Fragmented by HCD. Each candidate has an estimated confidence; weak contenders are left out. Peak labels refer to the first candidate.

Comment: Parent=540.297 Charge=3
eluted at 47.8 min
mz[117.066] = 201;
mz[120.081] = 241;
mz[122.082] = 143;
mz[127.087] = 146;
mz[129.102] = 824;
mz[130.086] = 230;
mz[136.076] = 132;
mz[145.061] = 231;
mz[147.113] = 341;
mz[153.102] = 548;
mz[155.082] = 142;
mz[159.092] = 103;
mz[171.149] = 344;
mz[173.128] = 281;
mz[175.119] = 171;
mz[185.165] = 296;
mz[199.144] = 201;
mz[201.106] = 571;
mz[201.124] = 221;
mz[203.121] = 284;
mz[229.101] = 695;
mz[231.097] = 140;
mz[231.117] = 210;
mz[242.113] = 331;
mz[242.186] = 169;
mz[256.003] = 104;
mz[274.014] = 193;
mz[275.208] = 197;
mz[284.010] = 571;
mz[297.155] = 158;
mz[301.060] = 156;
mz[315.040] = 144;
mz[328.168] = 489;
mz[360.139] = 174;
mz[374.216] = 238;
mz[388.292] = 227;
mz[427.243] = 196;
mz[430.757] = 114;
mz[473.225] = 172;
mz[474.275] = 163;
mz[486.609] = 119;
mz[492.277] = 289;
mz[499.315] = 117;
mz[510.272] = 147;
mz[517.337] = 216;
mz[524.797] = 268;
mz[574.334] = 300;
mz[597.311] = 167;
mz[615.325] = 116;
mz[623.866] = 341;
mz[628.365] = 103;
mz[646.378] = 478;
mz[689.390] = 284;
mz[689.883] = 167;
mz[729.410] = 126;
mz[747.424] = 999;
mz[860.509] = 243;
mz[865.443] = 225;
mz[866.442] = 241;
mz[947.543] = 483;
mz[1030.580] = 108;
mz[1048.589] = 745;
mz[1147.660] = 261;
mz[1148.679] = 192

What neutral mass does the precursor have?
1617.869 Da = 3 × (m/z − 1.00728).

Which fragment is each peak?
* 117.066 = a2+
* 127.087 = int GP-CO
* 129.102 = y1-H2O+
* 130.086 = y1-NH3+
* 145.061 = b2+
* 147.113 = y1+
* 155.082 = int GP
* 171.149 = int VV-CO
* 173.128 = int VT-CO
* 199.144 = int VV
* 201.106 = int PM-CO
* 201.124 = int VT
* 203.121 = int MV-CO
* 229.101 = int PM
* 231.097 = int TE
* 231.117 = int MV
* 242.113 = b3+
* 242.186 = int LK
* 275.208 = y2+
* 328.168 = int PMV
* 360.139 = int TEE
* 374.216 = y6++
* 388.292 = y3+
* 430.757 = y7++
* 473.225 = int LTEE
* 474.275 = y8++
* 492.277 = y13+++
* 517.337 = y4+
* 524.797 = y9++
* 574.334 = y10++
* 623.866 = y11++
* 628.365 = y5-H2O+
* 646.378 = y5+
* 689.390 = y12++
* 729.410 = y6-H2O+
* 747.424 = y6+
* 860.509 = y7+
* 947.543 = y8+
* 1030.580 = y9-H2O+
* 1048.589 = y9+
* 1147.660 = y10+

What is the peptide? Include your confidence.
SGPMVVTSLTEELKK
Match confidence: 99%